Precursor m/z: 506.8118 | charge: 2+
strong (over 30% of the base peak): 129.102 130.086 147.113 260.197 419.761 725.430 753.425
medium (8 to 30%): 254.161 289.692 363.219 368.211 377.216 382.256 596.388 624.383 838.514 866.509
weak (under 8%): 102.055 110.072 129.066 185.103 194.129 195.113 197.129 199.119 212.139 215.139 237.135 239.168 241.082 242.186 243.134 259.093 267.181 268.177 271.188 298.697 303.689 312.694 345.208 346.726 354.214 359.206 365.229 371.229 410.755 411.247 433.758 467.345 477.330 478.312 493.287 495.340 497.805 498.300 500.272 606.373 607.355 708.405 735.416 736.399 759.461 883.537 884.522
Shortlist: {"PRKIEELK": "more likely than not, 70%", "PRKIEEIK": "less likely, 30%"}
Leucine and isoleucine cannot be told apart here.
Measured neutral mass: 1011.609 Da
Annotation for the leading candidate:
753.425,b6
147.113,y1
129.102,y1-18
130.086,y1-17
725.430,a6
260.197,y2
624.383,b5
838.514,a7
254.161,b2
866.509,b7
377.216,b6^2
368.211,b6-18^2
596.388,a5
382.256,b3
371.229,y3-18
433.758,b7^2
102.055,E immonium
736.399,b6-17
242.186,y2-18
467.345,a4
495.340,b4
237.135,b2-17
303.689,b5-18^2
365.229,b3-17
215.139,internal-IE-28
606.373,b5-18
735.416,b6-18
498.300,precursor-17^2
497.805,precursor-18^2
259.093,internal-EE
759.461,y6
239.168,b4-18^2
500.272,y4-18
312.694,b5^2
607.355,b5-17
477.330,b4-18
478.312,b4-17
241.082,internal-EE-18
243.134,internal-IE

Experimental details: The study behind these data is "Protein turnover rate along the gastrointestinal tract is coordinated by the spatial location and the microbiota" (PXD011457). Organism(s): Mus musculus. Epithelial cells were lysed in boiling SDS buffer, digested with LysC by FASP and fractionated by SAX into pH fractions. Mucus samples were prepared by FASP with guanidinium chloride. Analysis was by nanoLC-MS/MS on a Q Exactive. Experimental condition: fraction: SAX fraction pH 11. Fragmented using HCD.